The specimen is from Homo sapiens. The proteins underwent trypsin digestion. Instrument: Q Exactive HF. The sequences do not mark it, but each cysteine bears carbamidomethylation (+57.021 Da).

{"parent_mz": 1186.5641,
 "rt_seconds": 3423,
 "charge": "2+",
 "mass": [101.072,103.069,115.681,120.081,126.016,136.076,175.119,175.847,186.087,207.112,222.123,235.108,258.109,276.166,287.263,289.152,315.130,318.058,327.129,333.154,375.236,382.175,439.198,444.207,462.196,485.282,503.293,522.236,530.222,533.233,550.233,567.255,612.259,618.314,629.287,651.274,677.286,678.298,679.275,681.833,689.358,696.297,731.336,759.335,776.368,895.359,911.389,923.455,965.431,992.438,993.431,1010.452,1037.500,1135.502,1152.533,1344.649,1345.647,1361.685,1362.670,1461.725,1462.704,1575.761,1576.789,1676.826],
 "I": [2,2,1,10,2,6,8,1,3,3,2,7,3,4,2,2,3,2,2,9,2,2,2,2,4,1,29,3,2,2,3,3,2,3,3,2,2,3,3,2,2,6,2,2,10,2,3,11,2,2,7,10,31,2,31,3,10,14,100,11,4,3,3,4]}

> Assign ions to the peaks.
{"175.119": "y1 +R", "276.166": "y2 +T", "375.236": "y3 +V", "503.293": "y4 +Q", "618.314": "y5 +D", "689.358": "y6 +A", "923.455": "y8 +FS", "1037.500": "y9 +N", "1152.533": "y10 +N[+0.9840]", "1362.670": "y12 +PL", "681.833": "y12^2", "1461.725": "y13 +V", "1575.761": "y14 +N", "1676.826": "y15 +T", "235.108": "b2 +YA", "382.175": "b3 +F", "439.198": "b4 +G", "567.255": "b5 +Q", "696.297": "b6 +E", "911.389": "b8 +TN", "1010.452": "b9 +V", "485.282": "y4-H2O", "1135.502": "y10-NH3", "1344.649": "y12-H2O", "1345.647": "y12-NH3", "550.233": "b5-NH3", "679.275": "b6-NH3", "992.438": "b9-H2O", "993.431": "b9-NH3", "207.112": "a2", "186.087": "internal-GQ", "258.109": "internal-QE", "315.130": "internal-GQE", "333.154": "internal-FGQ", "444.207": "internal-ETNV", "462.196": "internal-FGQE", "101.072": "immonium Q", "120.081": "immonium F", "136.076": "immonium Y"}

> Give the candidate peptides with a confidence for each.
YAFGQETNVPLN[+0.9840]NFSADQVTR (confidence 0.98)